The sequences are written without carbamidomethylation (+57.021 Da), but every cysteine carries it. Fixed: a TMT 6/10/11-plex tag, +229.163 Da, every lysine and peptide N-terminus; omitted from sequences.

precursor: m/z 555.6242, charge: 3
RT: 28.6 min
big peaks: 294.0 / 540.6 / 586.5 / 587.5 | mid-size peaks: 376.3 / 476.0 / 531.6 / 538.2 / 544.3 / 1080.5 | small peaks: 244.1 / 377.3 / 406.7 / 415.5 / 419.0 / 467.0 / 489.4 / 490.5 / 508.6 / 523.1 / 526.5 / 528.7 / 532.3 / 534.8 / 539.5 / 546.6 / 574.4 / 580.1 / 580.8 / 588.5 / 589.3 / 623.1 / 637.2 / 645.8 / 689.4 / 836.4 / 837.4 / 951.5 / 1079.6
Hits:
  SQEDM[Oxidation]NEPLK, probability 99%
Mods: oxidation on M5 | Share of listed intensity explained: 70% | Backbone bonds with an ion: 7 of 9 | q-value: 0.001 | Source protein: CLIP-associating protein 2 (CLASP2, O75122) | Organism: Homo sapiens | Neutral mass: 1663.851 Da
Peaks accounted for: 540.6 is b7^2, 586.5 is y3, 294.0 is y3^2, 376.3 is y1, 476.0 is b6^2, 531.6 is b7-H2O^2, 489.4 is y2, 1079.6 is b7, 836.4 is b5, 377.3 is y1 iso1, 419.0 is b5^2, 490.5 is y2 iso1, 689.4 is b4, 574.4 is b3

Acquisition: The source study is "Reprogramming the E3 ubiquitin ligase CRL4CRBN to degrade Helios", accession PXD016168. The sample is from Homo sapiens. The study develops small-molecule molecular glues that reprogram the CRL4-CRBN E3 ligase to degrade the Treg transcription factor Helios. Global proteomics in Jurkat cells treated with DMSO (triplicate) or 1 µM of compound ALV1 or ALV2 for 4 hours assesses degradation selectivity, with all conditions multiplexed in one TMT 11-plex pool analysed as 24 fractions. Conditions of this sample: run type: fraction series; strain: Jurkat; material: cells; health: T-cell acute lymphoblastic leukemia cell line; time: 4 hours; tmt channels: vehicle (DMSO) x3, ALV1 1 µM, ALV2 1 µM; fraction: 16. The peptides result from digestion with trypsin. Instrument: Orbitrap Fusion Lumos (fragmentation by CID). Expect fragment mass errors of up to 0.5 m/z.